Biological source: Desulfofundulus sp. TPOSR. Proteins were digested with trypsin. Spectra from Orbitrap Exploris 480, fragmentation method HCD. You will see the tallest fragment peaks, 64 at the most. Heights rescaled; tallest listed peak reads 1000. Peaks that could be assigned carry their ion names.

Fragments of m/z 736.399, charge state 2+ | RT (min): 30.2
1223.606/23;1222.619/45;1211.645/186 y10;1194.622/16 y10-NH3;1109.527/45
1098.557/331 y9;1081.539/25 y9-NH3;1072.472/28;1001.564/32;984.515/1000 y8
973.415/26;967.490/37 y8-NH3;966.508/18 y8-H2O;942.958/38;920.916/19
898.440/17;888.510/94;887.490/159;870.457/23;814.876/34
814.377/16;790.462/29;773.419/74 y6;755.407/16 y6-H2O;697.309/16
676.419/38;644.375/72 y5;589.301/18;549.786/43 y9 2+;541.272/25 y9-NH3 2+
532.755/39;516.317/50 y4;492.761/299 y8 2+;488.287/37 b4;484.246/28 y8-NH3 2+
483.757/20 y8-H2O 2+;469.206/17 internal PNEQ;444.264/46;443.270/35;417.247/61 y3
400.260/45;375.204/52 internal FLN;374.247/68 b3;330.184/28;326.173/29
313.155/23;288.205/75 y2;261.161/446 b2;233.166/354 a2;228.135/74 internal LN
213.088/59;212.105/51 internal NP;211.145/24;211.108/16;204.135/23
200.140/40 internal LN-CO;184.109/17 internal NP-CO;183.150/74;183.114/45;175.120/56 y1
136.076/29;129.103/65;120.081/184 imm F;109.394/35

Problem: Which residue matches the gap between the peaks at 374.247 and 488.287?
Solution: Gap: 114.040 | Match: asparagine (N) | Residue mass: 114.043

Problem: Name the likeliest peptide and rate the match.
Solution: LFLNPNEQVEIR - near certain

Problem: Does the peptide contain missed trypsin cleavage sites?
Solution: No missed sites.

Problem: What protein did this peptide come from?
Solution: Putative regulatory protein, FmdB family (SAMN02745219_00876, A0A1M6D9T6, Desulfofundulus thermosubterraneus), residues 18 to 29.